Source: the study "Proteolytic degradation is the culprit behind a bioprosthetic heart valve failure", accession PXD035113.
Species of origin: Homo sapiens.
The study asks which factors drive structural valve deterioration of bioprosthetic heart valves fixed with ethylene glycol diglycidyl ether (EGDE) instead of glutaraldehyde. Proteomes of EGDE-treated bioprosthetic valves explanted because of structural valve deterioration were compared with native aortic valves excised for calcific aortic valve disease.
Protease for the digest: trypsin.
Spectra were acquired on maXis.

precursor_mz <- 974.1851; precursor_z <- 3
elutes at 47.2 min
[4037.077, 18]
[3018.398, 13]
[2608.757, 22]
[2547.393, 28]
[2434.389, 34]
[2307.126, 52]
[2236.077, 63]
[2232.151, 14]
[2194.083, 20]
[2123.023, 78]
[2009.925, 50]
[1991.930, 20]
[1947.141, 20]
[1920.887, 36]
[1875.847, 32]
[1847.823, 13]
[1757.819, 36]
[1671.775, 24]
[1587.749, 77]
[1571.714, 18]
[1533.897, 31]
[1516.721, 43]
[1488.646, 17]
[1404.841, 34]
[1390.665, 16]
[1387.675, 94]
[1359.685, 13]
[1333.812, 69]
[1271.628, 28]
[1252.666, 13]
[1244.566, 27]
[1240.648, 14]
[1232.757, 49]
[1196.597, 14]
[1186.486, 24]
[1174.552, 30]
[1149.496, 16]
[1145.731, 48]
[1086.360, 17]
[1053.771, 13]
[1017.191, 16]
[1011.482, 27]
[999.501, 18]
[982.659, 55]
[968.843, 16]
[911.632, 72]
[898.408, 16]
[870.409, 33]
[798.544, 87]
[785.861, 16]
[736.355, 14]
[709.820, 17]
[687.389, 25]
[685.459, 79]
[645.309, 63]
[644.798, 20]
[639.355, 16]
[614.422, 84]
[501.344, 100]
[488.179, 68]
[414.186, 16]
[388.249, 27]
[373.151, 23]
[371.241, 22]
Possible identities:
  WE[Carbamidomethyl]DPGKQLYNVEATSYALLALLQLK - 0.35
  [Carbamidomethyl]-WEDPGKQLYNVEATSYALLALLQLK - 0.30
Peaks accounted for for the first candidate:
* 501.344 = y4
* 1387.675 = b11
* 798.544 = y7
* 614.422 = y5
* 685.459 = y6
* 2123.023 = b18
* 1587.749 = b13
* 911.632 = y8
* 1333.812 = y12
* 488.179 = b3
* 2236.077 = b19
* 982.659 = y9
* 2307.126 = b20
* 2009.925 = b17
* 1232.757 = y11
* 1145.731 = y10
* 1516.721 = b12
* 1757.819 = b15-H2O
* 1920.887 = b16-H2O
* 1404.841 = y13
* 870.409 = a7
* 1533.897 = y14
* 1174.552 = b9
* 388.249 = y3
* 1011.482 = b8
* 1671.775 = b14-NH3
* 373.151 = b2
* 1991.930 = b17-H2O
* 644.798 = b10 2+
* 898.408 = b7
* 785.861 = b13-NH3 2+